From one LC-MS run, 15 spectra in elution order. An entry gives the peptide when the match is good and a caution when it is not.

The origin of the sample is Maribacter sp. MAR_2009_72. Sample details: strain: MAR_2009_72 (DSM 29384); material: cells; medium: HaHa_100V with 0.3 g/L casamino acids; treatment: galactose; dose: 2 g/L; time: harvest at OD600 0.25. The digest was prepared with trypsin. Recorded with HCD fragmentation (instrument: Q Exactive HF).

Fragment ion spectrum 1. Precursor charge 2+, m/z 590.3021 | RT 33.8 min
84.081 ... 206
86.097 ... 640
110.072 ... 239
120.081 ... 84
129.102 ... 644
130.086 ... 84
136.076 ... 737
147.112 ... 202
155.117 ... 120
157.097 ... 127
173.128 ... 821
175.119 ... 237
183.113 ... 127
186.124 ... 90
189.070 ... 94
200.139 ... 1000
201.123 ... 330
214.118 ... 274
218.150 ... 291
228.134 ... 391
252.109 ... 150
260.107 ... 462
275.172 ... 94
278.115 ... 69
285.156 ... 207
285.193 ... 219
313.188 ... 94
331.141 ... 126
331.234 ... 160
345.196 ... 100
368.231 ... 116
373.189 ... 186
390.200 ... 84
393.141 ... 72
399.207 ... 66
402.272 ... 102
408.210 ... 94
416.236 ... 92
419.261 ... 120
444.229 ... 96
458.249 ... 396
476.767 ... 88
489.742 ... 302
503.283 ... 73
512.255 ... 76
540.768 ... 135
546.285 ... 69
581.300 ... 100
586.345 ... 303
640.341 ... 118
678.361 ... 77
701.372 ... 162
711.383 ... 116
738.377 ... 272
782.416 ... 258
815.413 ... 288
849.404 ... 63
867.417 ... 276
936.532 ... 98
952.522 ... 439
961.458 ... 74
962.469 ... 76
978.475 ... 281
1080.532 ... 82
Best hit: SLYNDKPWR with an M+1 precursor 99%
Peak identities: 84.081 (imm(K-NH3)), 86.097 (imm(L/I)), 136.076 (imm(Y)), 173.128 (a2), 175.119 (y1), 183.113 (b2-H2O), 201.123 (b2), 393.141 (internal YND), 399.207 (y6-H2O(2+)), 408.210 (y6(2+)), 458.249 (y3), 489.742 (y7(2+)), 546.285 (y8(2+)), 586.345 (y4), 701.372 (y5), 815.413 (y6), 961.458 (y7-NH3), 962.469 (y7-NH3 iso1), 978.475 (y7)

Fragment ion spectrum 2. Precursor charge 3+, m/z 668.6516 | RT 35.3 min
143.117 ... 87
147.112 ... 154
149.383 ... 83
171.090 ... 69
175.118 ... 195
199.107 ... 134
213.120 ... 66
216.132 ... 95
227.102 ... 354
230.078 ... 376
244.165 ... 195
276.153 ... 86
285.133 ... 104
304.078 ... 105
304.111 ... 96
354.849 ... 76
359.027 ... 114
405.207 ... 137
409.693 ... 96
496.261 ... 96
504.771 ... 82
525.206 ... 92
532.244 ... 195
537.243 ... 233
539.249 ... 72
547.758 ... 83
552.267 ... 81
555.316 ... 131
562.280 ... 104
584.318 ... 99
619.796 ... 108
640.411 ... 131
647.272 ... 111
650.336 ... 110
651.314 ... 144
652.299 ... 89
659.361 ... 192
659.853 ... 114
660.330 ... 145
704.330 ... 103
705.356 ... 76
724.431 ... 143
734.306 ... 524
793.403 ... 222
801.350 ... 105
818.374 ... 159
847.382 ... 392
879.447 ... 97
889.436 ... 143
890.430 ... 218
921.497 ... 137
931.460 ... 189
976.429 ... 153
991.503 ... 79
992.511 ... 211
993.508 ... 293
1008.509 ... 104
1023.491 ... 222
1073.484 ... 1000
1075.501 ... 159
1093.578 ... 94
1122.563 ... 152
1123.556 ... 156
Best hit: FKEANNNLPEISN(deam)NENR 90%
Peak identities: 175.118 (y1), 405.207 (b3), 409.693 (b7(2+)), 532.244 (y4), 537.243 (y9(2+)), 647.272 (y5), 704.330 (b6), 734.306 (y6), 801.350 (b7-NH3), 818.374 (b7), 847.382 (y7), 931.460 (b8), 976.429 (y8), 1073.484 (y9)

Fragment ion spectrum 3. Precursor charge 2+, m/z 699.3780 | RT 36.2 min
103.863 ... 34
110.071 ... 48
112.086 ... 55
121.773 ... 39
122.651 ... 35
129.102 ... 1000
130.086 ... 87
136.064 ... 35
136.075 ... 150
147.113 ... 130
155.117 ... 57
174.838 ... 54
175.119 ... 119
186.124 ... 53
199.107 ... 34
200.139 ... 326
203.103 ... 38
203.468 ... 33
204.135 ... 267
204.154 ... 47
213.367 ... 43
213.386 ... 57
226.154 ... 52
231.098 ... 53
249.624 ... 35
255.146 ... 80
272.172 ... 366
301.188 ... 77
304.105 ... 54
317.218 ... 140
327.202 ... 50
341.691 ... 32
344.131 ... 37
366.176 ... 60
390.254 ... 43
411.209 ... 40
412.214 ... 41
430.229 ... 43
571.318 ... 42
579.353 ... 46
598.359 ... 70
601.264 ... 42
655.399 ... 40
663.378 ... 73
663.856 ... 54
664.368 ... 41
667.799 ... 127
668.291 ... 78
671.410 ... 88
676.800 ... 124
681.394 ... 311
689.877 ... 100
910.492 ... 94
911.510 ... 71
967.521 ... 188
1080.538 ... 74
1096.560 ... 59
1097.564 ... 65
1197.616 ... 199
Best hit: AKTEGPYAYVIGK with an M+1 precursor 99%
Peak identities: 129.102 (y1-H2O), 130.086 (y1-NH3), 136.075 (imm(Y)), 147.113 (y1), 186.124 (y2-H2O), 200.139 (b2), 204.135 (y2), 301.188 (b3), 317.218 (y3), 412.214 (b4-H2O), 430.229 (b4), 579.353 (y5), 689.877 (parent-H2O(2+)), 910.492 (y8), 967.521 (y9), 1080.538 (b10), 1096.560 (y10), 1097.564 (y10 iso1), 1197.616 (y11)

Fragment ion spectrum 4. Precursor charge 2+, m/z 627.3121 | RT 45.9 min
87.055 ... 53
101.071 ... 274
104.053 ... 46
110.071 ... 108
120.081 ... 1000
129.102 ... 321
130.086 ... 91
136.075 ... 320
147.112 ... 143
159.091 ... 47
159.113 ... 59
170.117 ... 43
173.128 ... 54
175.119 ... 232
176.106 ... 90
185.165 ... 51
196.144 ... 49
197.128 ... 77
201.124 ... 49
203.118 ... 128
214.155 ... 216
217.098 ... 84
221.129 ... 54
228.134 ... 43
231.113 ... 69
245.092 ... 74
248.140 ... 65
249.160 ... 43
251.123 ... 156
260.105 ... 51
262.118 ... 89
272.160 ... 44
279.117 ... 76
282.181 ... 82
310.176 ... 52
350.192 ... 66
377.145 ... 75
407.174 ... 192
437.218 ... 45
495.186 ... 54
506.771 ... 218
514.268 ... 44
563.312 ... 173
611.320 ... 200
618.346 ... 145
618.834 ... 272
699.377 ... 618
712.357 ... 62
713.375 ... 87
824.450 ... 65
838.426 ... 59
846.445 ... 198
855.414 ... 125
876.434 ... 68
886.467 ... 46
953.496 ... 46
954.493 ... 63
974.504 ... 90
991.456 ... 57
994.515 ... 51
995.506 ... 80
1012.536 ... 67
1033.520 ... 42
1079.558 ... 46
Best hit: FMQFPSATPAR with an M+1 precursor 65%
Peak identities: 101.071 (imm(Q)), 104.053 (imm(M)), 120.081 (imm(F)), 175.119 (y1), 251.123 (a2), 279.117 (b2), 350.192 (y7(2+)), 407.174 (b3), 699.377 (y7), 846.445 (y8), 974.504 (y9)

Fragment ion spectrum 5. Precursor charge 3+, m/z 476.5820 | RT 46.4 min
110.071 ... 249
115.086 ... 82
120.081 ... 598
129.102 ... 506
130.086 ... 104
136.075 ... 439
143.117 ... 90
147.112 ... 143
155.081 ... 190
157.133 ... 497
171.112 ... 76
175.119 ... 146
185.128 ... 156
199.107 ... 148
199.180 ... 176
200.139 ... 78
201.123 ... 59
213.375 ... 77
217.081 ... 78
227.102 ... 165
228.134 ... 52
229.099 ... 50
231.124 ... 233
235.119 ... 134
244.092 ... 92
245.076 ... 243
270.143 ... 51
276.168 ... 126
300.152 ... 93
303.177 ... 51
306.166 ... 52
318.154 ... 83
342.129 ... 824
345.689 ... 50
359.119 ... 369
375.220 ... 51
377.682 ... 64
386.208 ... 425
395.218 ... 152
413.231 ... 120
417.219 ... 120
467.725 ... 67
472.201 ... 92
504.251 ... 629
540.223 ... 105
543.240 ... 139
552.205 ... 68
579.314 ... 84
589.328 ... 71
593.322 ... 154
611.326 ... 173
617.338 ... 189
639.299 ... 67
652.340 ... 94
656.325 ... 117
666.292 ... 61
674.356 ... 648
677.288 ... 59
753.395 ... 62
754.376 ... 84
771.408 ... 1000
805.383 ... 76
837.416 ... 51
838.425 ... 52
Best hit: ALDENLPGLSNQR with an M+1 precursor 99%
Peak identities: 157.133 (a2), 175.119 (y1), 185.128 (b2), 300.152 (b3), 303.177 (y2), 359.119 (internal DEN), 386.208 (y7(2+)), 417.219 (y3), 472.201 (internal LDEN), 504.251 (y4), 543.240 (b5), 617.338 (y5), 639.299 (b6-NH3), 656.325 (b6), 674.356 (y6), 753.395 (y7-H2O), 754.376 (y7-NH3), 771.408 (y7)

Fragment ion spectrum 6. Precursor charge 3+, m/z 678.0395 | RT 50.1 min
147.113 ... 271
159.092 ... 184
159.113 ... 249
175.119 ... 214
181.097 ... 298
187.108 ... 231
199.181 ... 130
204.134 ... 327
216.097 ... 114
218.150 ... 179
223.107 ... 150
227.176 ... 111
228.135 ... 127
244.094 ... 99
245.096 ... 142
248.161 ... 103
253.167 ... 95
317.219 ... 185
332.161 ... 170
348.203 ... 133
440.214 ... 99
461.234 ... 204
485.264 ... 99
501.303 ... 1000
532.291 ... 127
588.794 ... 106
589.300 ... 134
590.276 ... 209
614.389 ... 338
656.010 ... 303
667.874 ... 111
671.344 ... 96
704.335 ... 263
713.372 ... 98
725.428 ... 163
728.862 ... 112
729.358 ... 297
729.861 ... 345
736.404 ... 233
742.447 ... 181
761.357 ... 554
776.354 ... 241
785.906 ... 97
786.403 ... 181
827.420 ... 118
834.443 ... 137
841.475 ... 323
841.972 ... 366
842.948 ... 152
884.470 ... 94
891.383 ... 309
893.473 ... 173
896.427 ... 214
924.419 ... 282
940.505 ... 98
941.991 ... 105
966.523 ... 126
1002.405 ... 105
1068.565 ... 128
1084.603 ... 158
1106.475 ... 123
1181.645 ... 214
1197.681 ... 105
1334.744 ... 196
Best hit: VSYPIHHIDNIQLPSIGK with an M+1 precursor 99%
Peak identities: 147.113 (y1), 159.113 (y3(2+)), 187.108 (b2), 204.134 (y2), 317.219 (y3), 332.161 (b3-H2O), 348.203 (internal PIH), 485.264 (internal PIHH), 501.303 (y5), 588.794 (b10(2+)), 589.300 (b10(2+) iso1), 614.389 (y6), 667.874 (y12(2+)), 713.372 (internal PIHHID), 736.404 (y13(2+)), 742.447 (y7), 841.475 (y15(2+)), 841.972 (y15(2+) iso1), 966.523 (y17(2+)), 1084.603 (y10), 1197.681 (y11), 1334.744 (y12)

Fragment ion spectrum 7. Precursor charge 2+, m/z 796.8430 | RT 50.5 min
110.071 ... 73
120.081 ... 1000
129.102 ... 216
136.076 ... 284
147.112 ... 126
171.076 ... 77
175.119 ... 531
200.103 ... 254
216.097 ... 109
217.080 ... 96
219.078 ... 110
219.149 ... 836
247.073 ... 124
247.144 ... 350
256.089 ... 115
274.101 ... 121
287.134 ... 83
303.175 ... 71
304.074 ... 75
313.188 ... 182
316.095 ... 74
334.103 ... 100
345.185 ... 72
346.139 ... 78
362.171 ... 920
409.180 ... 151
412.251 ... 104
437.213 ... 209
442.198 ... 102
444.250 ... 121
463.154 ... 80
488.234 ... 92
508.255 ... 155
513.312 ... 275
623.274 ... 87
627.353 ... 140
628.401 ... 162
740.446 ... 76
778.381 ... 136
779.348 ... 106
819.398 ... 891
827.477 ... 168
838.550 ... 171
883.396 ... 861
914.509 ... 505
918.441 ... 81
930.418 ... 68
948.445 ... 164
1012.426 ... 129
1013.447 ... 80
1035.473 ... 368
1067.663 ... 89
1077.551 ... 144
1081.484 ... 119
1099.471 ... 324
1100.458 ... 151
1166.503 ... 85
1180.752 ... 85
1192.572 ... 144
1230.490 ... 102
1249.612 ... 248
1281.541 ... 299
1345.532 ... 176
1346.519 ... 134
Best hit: FVDMSEPYDVSM(ox)R with an M+1 precursor 99%
Peak identities: 120.081 (imm(F)), 136.076 (imm(Y)), 175.119 (y1), 217.080 (internal SE), 219.078 (internal MS), 219.149 (a2), 247.073 (internal DM), 247.144 (b2), 316.095 (internal DMS-H2O), 334.103 (internal DMS), 345.185 (y3-CH4SO), 362.171 (b3), 409.180 (y3), 442.198 (y7(2+)), 508.255 (y4), 623.274 (y5), 819.398 (y7-CH4SO), 883.396 (y7), 1012.426 (y8), 1035.473 (y9-CH4SO), 1099.471 (y9), 1166.503 (y10-CH4SO), 1230.490 (y10), 1281.541 (y11-CH4SO), 1345.532 (y11)

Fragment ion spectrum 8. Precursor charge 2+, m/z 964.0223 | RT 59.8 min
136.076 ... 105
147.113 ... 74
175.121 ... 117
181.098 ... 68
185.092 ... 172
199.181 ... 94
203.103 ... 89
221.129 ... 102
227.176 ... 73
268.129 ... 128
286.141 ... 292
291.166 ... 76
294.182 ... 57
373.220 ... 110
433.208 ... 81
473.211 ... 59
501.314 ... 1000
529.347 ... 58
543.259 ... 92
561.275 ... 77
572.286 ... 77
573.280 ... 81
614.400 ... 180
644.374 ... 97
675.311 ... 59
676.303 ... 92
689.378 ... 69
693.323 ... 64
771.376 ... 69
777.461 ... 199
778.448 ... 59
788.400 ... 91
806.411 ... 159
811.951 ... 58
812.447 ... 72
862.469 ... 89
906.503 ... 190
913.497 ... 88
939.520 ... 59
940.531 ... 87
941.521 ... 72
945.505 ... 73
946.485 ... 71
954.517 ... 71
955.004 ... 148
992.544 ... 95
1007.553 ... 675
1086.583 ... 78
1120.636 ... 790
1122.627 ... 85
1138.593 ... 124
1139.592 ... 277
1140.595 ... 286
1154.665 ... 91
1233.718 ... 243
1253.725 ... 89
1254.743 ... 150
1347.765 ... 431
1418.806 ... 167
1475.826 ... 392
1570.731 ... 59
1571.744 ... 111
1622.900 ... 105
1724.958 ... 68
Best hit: TTTFGANIITEYIPTRK with an M+1 precursor 99%
Peak identities: 136.076 (imm(Y)), 147.113 (y1), 185.092 (b2-H2O), 199.181 (internal II-CO), 203.103 (b2), 227.176 (internal II), 286.141 (b3-H2O), 433.208 (b4-H2O), 501.314 (y4), 561.275 (b6-H2O), 614.400 (y5), 675.311 (b7-H2O), 676.303 (b7-NH3), 693.323 (b7), 777.461 (y6), 788.400 (b8-H2O), 806.411 (b8), 811.951 (y14(2+)), 812.447 (y14(2+) iso1), 862.469 (y15(2+)), 906.503 (y7), 954.517 (parent-H2O(2+)), 955.004 (parent-NH3(2+)), 1007.553 (y8), 1120.636 (y9), 1233.718 (y10), 1347.765 (y11), 1418.806 (y12), 1475.826 (y13), 1622.900 (y14)

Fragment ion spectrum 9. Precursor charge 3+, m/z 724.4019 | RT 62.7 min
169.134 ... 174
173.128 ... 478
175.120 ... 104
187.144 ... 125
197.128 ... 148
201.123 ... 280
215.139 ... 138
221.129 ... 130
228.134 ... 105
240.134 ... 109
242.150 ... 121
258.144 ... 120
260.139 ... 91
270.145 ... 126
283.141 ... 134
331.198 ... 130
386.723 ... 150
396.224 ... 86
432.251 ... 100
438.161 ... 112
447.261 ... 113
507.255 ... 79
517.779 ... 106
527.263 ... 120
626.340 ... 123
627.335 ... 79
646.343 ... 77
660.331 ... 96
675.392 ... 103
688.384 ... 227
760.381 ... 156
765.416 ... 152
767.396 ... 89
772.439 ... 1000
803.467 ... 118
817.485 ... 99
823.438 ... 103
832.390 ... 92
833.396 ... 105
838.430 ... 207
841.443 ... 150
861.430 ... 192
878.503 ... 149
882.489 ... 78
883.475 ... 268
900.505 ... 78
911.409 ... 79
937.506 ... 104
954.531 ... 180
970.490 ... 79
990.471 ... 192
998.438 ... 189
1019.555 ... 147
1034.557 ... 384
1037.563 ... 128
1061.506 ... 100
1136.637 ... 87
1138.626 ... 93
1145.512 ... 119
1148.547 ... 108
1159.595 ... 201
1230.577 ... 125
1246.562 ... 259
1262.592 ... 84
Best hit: EKALGQDVLTTLQPGQLMVK with an M+2 precursor 90%
Peak identities: 240.134 (b2-H2O), 242.150 (internal ALG), 258.144 (b2), 283.141 (internal QPG), 386.723 (y7(2+)), 396.224 (internal LQPG), 527.263 (internal PGQLM), 626.340 (b12-H2O(2+)), 627.335 (b6), 675.392 (y6), 772.439 (y7), 823.438 (b8-H2O), 841.443 (b8), 883.475 (y8-NH3), 900.505 (y8), 937.506 (b9-NH3), 954.531 (b9), 1037.563 (b10-H2O), 1138.626 (b11-H2O)

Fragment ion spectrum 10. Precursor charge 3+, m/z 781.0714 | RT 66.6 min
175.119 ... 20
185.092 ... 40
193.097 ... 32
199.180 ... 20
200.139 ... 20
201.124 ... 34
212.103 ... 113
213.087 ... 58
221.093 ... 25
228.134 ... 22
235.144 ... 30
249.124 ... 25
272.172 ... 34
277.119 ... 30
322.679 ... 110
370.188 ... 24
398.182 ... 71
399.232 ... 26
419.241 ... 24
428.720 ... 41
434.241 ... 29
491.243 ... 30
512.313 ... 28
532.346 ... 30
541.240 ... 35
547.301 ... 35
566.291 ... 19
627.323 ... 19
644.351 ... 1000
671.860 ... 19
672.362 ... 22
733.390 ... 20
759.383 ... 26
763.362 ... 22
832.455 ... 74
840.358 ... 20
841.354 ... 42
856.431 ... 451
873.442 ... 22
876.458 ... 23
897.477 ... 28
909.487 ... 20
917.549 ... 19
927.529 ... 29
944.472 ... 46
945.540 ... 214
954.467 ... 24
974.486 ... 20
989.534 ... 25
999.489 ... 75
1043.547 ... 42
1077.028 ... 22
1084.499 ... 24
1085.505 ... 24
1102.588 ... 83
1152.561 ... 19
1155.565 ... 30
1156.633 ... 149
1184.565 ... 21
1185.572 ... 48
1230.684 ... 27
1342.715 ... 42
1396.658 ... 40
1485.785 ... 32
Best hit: KTGFPTTVLPNWE(me)PDPGAFPR 90%
Peak identities: 175.119 (y1), 185.092 (internal PD-CO), 201.124 (internal TV), 212.103 (internal PN), 213.087 (internal PD), 272.172 (y2), 322.679 (y6(2+)), 398.182 (internal PNW), 419.241 (y3), 428.720 (y8(2+)), 434.241 (b4), 491.243 (y9-H2O(2+)), 541.240 (internal PNWE(me)), 547.301 (y5), 627.323 (y6-NH3), 644.351 (y6), 671.860 (b12(2+)), 672.362 (b12(2+) iso1), 733.390 (b7), 759.383 (y7), 832.455 (b8), 856.431 (y8), 917.549 (a9), 927.529 (b9-H2O), 945.540 (b9), 999.489 (y9), 1156.633 (b11), 1185.572 (y10), 1342.715 (b12), 1396.658 (y12), 1485.785 (b13)

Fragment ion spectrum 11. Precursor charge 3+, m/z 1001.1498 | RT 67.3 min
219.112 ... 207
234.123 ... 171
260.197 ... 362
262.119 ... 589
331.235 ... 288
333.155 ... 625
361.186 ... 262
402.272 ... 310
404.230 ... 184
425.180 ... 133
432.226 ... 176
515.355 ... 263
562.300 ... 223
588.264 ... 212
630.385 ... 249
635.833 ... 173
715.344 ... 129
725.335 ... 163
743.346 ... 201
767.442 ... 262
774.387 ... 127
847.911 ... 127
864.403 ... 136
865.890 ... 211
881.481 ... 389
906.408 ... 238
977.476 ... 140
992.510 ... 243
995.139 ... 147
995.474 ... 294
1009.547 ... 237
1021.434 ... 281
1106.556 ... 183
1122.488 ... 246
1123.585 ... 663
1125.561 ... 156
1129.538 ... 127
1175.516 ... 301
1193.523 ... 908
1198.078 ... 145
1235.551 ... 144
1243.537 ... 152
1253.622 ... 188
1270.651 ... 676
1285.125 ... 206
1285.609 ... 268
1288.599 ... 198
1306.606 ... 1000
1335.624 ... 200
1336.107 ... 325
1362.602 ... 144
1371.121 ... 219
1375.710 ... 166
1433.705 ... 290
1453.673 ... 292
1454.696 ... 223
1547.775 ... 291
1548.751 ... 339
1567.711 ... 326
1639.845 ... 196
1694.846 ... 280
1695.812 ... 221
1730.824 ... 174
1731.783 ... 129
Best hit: AFNVSSHYDTAIFNYFNQNHDLAALK with an M+1 precursor 99%
Peak identities: 219.112 (b2), 234.123 (internal FN-CO), 260.197 (y2), 262.119 (internal FN), 331.235 (y3), 333.155 (b3), 361.186 (internal FNV), 402.272 (y4), 404.230 (a4), 425.180 (internal FNY), 432.226 (b4), 515.355 (y5), 562.300 (y10(2+)), 588.264 (b11-H2O(2+)), 630.385 (y6), 635.833 (y11(2+)), 725.335 (b7-H2O), 743.346 (b7), 767.442 (y7), 774.387 (y13(2+)), 847.911 (y14(2+)), 865.890 (b15(2+)), 881.481 (y8), 906.408 (b8), 992.510 (y9-NH3), 995.139 (parent-NH3(3+)), 995.474 (parent-NH3(3+) iso1), 1009.547 (y9), 1021.434 (b9), 1106.556 (y10-NH3), 1122.488 (b10), 1123.585 (y10), 1129.538 (y19(2+)), 1175.516 (b11-H2O), 1193.523 (b11), 1198.078 (y20(2+)), 1243.537 (b21(2+)), 1253.622 (y11-NH3), 1270.651 (y11), 1285.125 (y22(2+)), 1288.599 (b12-H2O), 1306.606 (b12), 1335.624 (b23(2+)), 1362.602 (b24-NH3(2+)), 1371.121 (b24(2+)), 1433.705 (y12), 1453.673 (b13), 1547.775 (y13), 1567.711 (b14), 1694.846 (y14)

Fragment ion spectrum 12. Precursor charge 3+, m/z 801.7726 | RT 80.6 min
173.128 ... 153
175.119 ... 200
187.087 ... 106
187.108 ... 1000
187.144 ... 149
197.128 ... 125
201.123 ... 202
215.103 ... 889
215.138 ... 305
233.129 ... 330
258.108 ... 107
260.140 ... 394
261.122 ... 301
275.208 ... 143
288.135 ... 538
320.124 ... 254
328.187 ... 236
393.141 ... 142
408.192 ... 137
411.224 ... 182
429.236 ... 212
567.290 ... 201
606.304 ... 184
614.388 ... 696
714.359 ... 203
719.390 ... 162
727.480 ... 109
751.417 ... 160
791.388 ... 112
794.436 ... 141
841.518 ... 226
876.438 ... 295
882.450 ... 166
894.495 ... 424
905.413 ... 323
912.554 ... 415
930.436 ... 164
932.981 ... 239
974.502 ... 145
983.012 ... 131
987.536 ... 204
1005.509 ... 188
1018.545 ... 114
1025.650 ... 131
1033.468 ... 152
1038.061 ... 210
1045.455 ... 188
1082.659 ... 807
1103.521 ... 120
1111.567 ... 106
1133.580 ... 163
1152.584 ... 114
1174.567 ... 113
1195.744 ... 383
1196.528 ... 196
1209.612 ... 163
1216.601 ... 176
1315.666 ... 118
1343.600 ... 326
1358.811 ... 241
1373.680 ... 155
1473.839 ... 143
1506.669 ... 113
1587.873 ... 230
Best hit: DVITWSINDYLGLANLPEIKK with an M+1 precursor 99%
Peak identities: 173.128 (internal SI-CO), 187.108 (a2), 187.144 (internal IT-CO), 197.128 (internal IT-H2O), 201.123 (internal SI), 215.103 (b2), 215.138 (internal IT), 260.140 (internal TW-CO), 275.208 (y2), 288.135 (internal TW), 328.187 (b3), 393.141 (internal NDY), 411.224 (b4-H2O), 429.236 (b4), 614.388 (y5), 727.480 (y6), 794.436 (y14(2+)), 841.518 (y7), 894.495 (y16(2+)), 912.554 (y8), 987.536 (y17(2+)), 1025.650 (y9), 1038.061 (y18(2+)), 1082.659 (y10), 1195.744 (y11), 1358.811 (y12), 1473.839 (y13), 1587.873 (y14)

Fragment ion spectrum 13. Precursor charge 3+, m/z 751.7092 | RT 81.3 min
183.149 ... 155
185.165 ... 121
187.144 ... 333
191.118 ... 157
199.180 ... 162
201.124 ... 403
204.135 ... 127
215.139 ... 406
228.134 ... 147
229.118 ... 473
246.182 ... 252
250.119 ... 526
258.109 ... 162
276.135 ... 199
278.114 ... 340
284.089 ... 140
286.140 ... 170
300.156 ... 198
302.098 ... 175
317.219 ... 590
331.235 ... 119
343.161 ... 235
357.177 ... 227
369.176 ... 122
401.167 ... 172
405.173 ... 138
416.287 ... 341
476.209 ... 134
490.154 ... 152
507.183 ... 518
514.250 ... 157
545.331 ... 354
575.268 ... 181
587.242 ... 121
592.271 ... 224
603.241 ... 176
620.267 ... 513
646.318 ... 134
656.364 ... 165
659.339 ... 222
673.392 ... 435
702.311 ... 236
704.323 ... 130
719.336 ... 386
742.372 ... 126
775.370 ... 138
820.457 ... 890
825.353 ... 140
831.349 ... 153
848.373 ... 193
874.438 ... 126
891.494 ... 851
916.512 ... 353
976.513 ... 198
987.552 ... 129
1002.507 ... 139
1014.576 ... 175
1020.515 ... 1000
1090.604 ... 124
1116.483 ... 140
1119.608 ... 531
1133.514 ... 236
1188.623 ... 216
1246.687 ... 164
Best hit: NYNDIVEGDIVEAFQEVAVK with an M+1 precursor 99%
Peak identities: 201.124 (internal DI-CO), 229.118 (internal DI), 246.182 (y2), 250.119 (a2), 258.109 (internal QE), 276.135 (internal FQ), 278.114 (b2), 284.089 (internal EGD-H2O), 286.140 (internal VEG), 300.156 (internal VEA), 302.098 (internal EGD), 317.219 (y3), 343.161 (internal NDI), 357.177 (internal QEV), 401.167 (internal VEGD), 416.287 (y4), 490.154 (b4-NH3), 507.183 (b4), 545.331 (y5), 592.271 (a5), 603.241 (b5-NH3), 620.267 (b5), 656.364 (y6-NH3), 673.392 (y6), 702.311 (b6-NH3), 719.336 (b6), 820.457 (y7), 831.349 (b7-NH3), 848.373 (b7), 891.494 (y8), 1116.483 (b10-NH3), 1119.608 (y10), 1133.514 (b10)

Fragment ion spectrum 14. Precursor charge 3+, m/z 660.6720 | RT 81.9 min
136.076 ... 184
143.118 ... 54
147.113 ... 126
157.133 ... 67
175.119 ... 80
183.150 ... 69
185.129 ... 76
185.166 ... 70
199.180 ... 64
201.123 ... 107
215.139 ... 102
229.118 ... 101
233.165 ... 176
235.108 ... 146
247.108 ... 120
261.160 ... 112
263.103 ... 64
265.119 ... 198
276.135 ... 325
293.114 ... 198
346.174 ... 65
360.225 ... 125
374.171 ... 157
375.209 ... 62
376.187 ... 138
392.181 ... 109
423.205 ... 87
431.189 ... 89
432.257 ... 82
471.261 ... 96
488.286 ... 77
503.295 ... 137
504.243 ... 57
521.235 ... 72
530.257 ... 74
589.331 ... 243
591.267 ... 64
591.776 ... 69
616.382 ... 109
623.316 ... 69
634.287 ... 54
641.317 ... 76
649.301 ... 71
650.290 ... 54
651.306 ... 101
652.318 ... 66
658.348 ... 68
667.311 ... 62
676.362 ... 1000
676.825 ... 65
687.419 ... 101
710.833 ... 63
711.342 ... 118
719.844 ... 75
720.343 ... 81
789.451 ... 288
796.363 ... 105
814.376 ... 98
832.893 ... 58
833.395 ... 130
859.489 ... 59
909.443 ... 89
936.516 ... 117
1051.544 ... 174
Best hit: EYVFQFLDFLSTQNVK with an M+2 precursor 99%
Peak identities: 136.076 (imm(Y)), 147.113 (y1), 201.123 (internal LS), 229.118 (internal LD), 233.165 (internal FL-CO), 235.108 (internal DF-CO), 261.160 (internal FL), 263.103 (internal DF), 265.119 (a2), 276.135 (internal FQ), 293.114 (b2), 360.225 (y3), 374.171 (b3-H2O), 376.187 (internal FLD), 392.181 (b3), 423.205 (internal FQF), 431.189 (internal STQN), 471.261 (y4-NH3), 488.286 (y4), 504.243 (internal QFLD), 521.235 (b4-H2O), 589.331 (y5), 649.301 (b5-H2O), 650.290 (b5-NH3), 658.348 (y6-H2O), 667.311 (b5), 676.362 (y6), 789.451 (y7), 796.363 (b6-H2O), 814.376 (b6), 909.443 (b7-H2O), 936.516 (y8), 1051.544 (y9)

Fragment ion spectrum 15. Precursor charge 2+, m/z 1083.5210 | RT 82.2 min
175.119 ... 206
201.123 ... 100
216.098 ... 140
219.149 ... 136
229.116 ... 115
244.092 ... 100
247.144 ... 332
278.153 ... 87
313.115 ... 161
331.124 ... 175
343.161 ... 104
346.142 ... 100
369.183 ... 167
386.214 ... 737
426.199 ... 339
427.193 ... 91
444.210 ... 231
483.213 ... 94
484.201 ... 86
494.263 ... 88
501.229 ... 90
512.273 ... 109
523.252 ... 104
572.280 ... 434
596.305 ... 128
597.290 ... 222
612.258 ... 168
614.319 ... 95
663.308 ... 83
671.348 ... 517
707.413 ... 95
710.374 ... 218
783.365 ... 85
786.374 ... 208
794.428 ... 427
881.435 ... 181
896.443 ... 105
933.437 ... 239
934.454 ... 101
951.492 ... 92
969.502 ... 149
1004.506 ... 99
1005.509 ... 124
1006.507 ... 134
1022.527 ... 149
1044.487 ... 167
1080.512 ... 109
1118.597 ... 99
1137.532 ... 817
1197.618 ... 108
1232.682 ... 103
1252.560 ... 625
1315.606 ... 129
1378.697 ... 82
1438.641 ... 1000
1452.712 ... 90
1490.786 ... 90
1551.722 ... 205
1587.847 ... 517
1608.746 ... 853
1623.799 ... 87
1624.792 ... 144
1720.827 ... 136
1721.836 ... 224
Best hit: IDNTLGLWDGFFDVGEPNR with an M+1 precursor 99%
Peak identities: 175.119 (y1), 201.123 (a2), 216.098 (internal NT), 229.116 (b2), 313.115 (internal DNT-H2O), 331.124 (internal DNT), 343.161 (b3), 386.214 (y3), 426.199 (b4-H2O), 444.210 (b4), 572.280 (y5), 596.305 (b6-H2O), 597.290 (b6-NH3), 614.319 (b6), 671.348 (y6), 710.374 (b7-NH3), 786.374 (y7), 896.443 (b8-NH3), 933.437 (y8), 1080.512 (y9), 1137.532 (y10), 1252.560 (y11), 1438.641 (y12), 1551.722 (y13), 1608.746 (y14), 1721.836 (y15)